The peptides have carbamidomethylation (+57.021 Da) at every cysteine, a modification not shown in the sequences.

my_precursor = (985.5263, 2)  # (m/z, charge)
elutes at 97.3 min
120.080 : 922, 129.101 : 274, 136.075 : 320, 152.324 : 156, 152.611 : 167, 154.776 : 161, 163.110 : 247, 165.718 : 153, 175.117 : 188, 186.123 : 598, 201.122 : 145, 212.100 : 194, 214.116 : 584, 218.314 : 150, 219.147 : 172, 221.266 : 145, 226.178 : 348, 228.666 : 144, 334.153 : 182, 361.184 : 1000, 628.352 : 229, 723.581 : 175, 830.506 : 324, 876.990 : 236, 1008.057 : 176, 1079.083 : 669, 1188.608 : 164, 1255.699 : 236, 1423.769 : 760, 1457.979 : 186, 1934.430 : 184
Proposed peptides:
1) NVFWPAPNVDSGLVSLVR, probability 90%
Elemental formula: C91H140N24O25
Calculated monoisotopic mass: 1969.0421 Da
Mass error: -2.1 ppm
Intensity explained: 56%
Species: Streptomyces coelicolor
Precursor neutral mass: 1969.038 Da
Order not shown by the fragments: N1-V2, P5-A6, P7-D10, S11-V17
Assigned peaks:
| m/z | ion |
|---|---|
| 120.080 | imm. F |
| 175.117 | y1 |
| 186.123 | a2 |
| 201.122 | int(SL) |
| 212.100 | int(PN) |
| 214.116 | b2 |
| 334.153 | int(FW) |
| 361.184 | b3 |
| 628.352 | y12²⁺ |
| 830.506 | y8 |
| 1255.699 | y12 |
| 1423.769 | y14 |

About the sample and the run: The sample was taken from Streptomyces coelicolor A3(2). Recorded for this sample: strain: A3(2); material: 70S ribosome fraction; genotype: wild type; treatment: untreated. The protein sample was treated with trypsin for digestion. Fragment spectra were generated by HCD and measured on Q Exactive.